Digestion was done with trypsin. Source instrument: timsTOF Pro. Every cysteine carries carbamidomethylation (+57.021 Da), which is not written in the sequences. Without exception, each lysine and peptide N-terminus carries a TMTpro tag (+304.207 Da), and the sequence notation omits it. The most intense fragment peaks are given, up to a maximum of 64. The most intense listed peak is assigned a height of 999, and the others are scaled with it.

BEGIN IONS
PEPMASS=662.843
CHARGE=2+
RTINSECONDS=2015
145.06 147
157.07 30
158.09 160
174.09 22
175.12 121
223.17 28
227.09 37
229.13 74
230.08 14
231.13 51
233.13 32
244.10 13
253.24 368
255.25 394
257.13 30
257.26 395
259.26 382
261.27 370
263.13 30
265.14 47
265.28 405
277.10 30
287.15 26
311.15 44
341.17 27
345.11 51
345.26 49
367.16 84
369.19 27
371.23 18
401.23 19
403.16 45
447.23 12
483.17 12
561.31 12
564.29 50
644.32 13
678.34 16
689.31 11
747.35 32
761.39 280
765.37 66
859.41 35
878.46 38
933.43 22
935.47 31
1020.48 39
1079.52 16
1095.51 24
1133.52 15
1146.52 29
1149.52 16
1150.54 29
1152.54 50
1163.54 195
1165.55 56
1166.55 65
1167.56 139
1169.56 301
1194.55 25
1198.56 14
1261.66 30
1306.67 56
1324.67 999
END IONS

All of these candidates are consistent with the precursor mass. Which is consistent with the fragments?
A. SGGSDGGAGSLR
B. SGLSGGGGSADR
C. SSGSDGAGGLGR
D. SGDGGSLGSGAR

The answer is SGDGGSLGSGAR, option D.

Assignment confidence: 0.99
Peak assignments: 158.09 y1-17, 175.12 y1, 229.13 y2-17, 447.23 y5, 564.29 b3, 678.34 b5, 747.35 b6-18, 761.39 y9, 765.37 b6, 878.46 b7, 933.43 y11, 935.47 b8, 1079.52 b10, 1324.67 precursor